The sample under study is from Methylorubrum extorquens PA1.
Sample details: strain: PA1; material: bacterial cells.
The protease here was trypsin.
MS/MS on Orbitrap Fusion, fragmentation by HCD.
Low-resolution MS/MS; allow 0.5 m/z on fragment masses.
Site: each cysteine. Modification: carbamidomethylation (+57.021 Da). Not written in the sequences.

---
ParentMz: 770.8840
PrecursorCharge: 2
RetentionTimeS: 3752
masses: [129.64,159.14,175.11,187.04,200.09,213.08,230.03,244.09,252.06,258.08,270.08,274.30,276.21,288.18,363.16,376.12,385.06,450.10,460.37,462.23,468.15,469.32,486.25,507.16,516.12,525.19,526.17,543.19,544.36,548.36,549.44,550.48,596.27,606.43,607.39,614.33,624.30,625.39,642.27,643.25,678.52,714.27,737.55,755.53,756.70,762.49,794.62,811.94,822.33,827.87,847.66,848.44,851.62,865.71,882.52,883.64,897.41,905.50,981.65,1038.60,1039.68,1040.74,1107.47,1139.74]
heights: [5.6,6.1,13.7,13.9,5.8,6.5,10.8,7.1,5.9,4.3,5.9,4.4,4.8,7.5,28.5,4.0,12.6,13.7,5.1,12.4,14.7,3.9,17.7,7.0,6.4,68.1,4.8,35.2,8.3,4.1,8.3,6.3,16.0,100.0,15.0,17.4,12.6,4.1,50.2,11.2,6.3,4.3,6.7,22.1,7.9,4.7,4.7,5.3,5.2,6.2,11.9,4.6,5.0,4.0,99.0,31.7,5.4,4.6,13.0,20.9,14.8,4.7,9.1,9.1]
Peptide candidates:
#1 QSGETGVLYGSVSTR (confidence 0.99)
PTMs: none
Molecular formula: C64H105N19O25
Backbone bonds with an ion: 10 of 14
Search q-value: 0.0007
Observed mass: 1539.753 Da
Interpreted peaks: y1 = 175.11; y2 = 276.21; y3 = 363.16; b4-NH3 or y7^2 = 385.06; y4 = 462.23; b5-NH3 = 486.25; b6-NH3 = 543.19; b6-NH3+i = 544.36; y5 = 549.44; y6 = 606.43; y6+i = 607.39; b7-NH3 = 642.27; b7-NH3+i = 643.25; b8-NH3 = 755.53; b8-NH3+i = 756.70; y8 = 882.52; y8+i = 883.64; y9 = 981.65; y10 = 1038.60; y10+i = 1039.68; y11 = 1139.74